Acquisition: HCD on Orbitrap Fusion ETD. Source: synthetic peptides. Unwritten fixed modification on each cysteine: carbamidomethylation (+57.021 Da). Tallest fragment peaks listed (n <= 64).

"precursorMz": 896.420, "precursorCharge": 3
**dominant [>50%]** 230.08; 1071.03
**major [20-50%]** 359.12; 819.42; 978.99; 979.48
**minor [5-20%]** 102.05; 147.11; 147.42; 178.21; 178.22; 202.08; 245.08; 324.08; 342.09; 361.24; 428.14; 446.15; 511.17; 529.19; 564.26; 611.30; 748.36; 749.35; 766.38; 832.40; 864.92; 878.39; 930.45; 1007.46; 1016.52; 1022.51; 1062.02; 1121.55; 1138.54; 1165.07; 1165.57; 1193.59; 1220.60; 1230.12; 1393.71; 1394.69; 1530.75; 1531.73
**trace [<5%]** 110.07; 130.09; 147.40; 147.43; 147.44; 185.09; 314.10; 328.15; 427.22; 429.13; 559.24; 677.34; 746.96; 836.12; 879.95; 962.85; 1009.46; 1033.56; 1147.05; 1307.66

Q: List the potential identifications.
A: NDESTPSPTEVHSLCTISNQETIK
Posterior probability: 99%
Also possible: -

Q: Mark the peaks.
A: 1071.03 -> y19++ | 230.08 -> b2 | 359.12 -> b3 | 978.99 -> y17++ | 819.42 -> y7 | 1165.57 -> y21++ 13C | 1022.51 -> y18++ | 1121.55 -> y20++ | 202.08 -> a2 | 529.19 -> b5-H2O | 1393.71 -> y12 | 878.39 -> b16++ | 1530.75 -> y13 | 1193.59 -> y10 | 428.14 -> b4-H2O | 361.24 -> y3 | 1165.07 -> y21++ | 1062.02 -> y19-H2O++ | 342.09 -> b3-NH3 | 1394.69 -> y12 13C | 245.08 -> int. DE | 611.30 -> int. PSPTEV | 147.11 -> y1 | 1016.52 -> y9-NH3 | 446.15 -> b4 | 102.05 -> imm(E) | 930.45 -> y16++ | 1220.60 -> y22-H2O++ | 110.07 -> imm(H) | 185.09 -> int. PS | 427.22 -> int. PTEV | 879.95 -> y15++ | 429.13 -> b4-NH3 | 1033.56 -> y9 | 130.09 -> y1-NH3 | 328.15 -> int. PTE

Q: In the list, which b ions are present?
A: b2, b3, b4 and b16.

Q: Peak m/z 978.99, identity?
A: You are looking at y17++ at m/z 978.99, which corresponds to the last 17 residues (PTEVHSLCTISNQETIK), charge 2+.